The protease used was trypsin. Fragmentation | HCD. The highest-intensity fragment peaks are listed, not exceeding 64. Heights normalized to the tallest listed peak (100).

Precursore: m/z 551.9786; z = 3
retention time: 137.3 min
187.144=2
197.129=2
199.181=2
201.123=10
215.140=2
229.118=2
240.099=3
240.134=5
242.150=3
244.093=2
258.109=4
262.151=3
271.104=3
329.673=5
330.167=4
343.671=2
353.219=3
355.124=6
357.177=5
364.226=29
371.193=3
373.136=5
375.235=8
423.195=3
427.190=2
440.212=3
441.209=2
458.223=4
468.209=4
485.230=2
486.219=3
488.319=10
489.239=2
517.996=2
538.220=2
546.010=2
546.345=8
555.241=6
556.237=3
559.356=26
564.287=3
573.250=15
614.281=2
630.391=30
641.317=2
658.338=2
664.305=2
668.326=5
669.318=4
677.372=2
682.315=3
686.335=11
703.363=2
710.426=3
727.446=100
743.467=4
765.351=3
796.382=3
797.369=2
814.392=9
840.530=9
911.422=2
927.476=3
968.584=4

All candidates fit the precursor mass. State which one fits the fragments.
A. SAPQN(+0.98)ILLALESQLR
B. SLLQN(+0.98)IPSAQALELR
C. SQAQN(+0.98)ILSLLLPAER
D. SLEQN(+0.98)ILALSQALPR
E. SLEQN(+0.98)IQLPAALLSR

E

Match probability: 0.98
Peak assignments:
ion	m/z
b2	201.123
int(N(+0.98)I)	229.118
int(EQ-H2O)	240.099
int(PAA)	240.134
int(IQ)	242.150
int(QN(+0.98))	244.093
int(EQ)	258.109
y2	262.151
b3	330.167
int(LPAA)	353.219
int(EQN(+0.98)-H2O)	355.124
int(QN(+0.98)I)	357.177
y7++	364.226
int(LEQ)	371.193
int(EQN(+0.98))	373.136
y3	375.235
b4-H2O	440.212
b4	458.223
int(LEQN(+0.98))	486.219
y4	488.319
b5-H2O	555.241
y5	559.356
b5	573.250
y6	630.391
a6	658.338
b6-H2O	668.326
b6	686.335
y7-NH3	710.426
y7	727.446
b7-H2O	796.382
b7-NH3	797.369
b7	814.392
y8	840.530
b8	927.476
y9	968.584